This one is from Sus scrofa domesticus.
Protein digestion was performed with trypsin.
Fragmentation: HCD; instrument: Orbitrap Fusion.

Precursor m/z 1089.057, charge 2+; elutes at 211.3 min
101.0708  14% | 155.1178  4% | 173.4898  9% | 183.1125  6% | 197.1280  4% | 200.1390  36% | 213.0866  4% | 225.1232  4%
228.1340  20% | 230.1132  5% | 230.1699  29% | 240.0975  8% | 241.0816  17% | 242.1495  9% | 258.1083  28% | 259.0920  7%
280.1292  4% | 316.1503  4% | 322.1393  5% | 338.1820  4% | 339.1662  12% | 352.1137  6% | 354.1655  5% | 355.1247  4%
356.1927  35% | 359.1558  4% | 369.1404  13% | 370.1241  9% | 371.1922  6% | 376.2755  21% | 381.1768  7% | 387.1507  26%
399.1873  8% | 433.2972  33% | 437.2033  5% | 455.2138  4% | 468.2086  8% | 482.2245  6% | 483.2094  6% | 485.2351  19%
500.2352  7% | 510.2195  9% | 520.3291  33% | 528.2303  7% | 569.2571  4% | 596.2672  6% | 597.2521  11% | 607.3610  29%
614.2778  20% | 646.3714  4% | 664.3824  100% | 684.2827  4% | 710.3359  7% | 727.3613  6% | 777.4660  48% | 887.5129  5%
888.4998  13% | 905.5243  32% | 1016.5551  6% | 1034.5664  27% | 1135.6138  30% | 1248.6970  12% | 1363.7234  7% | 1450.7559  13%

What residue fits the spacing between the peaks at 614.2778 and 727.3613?
They sit 113.0835 apart, and that matches leucine or isoleucine (L/I) (residue mass 113.0841).

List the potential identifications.
NLQEEISDLTEQLGSSGK(tmt), probability 99%

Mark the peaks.
imm Q: 101.0708
a2: 200.1390
b2: 228.1340
int. QE-CO: 230.1132
tag ion: 230.1699
int. QE-H2O: 240.0975
int. EE-H2O: 241.0816
int. LQ: 242.1495
int. QE: 258.1083
int. EE: 259.0920
int. ISD: 316.1503
b3-H2O: 338.1820
b3-NH3: 339.1662
b3: 356.1927
int. TEQ: 359.1558
int. QEE-H2O: 369.1404
int. LQE: 371.1922
y1: 376.2755
int. QEE: 387.1507
y2: 433.2972
b4-NH3: 468.2086
b4: 485.2351
int. LQEE: 500.2352
y3: 520.3291
b5-H2O: 596.2672
b5-NH3: 597.2521
y4: 607.3610
b5: 614.2778
y5-H2O: 646.3714
y5: 664.3824
b6-NH3: 710.3359
b6: 727.3613
y6: 777.4660
y7-H2O: 887.5129
y7-NH3: 888.4998
y7: 905.5243
y8-H2O: 1016.5551
y8: 1034.5664
y9: 1135.6138
y10: 1248.6970
y11: 1363.7234
y12: 1450.7559